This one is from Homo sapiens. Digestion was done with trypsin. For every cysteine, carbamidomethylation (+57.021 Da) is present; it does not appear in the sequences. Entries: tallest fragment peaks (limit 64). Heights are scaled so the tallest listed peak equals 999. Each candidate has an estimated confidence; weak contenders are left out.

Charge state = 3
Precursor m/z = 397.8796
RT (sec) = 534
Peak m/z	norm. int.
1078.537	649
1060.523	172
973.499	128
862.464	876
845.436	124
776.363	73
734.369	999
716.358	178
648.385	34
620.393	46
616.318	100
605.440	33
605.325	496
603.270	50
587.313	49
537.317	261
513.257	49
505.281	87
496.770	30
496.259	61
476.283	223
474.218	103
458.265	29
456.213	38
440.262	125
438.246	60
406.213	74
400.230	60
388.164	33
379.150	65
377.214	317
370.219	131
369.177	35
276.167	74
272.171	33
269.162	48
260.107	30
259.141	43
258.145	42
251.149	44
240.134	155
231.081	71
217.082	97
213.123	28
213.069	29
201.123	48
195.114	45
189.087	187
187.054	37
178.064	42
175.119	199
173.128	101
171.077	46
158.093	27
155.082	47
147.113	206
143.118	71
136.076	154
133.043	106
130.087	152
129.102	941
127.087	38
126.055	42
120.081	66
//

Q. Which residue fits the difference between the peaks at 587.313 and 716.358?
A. The gap is 129.045, which matches glutamate (E), residue mass 129.043.

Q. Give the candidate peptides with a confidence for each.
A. ISEKEEVTTR
P(correct): 99%
Not ruled out: none close

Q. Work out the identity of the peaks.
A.
* 175.119 = y1
* 276.167 = y2
* 377.214 = y3
* 476.283 = y4
* 605.325 = y5
* 734.369 = y6
* 862.464 = y7
* 496.259 = y8^2
* 1078.537 = y9
* 201.123 = b2
* 458.265 = b4
* 587.313 = b5
* 716.358 = b6
* 158.093 = y1-NH3
* 259.141 = y2-NH3
* 845.436 = y7-NH3
* 973.499 = y8-H2O
* 1060.523 = y9-H2O
* 173.128 = a2
* 189.087 = int(SE-CO)
* 217.082 = int(SE)
* 240.134 = int(EK-H2O)
* 258.145 = int(EK)
* 474.218 = int(SEKE)

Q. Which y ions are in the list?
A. y1, y2, y3, y4, y5, y6, y7, y8 and y9.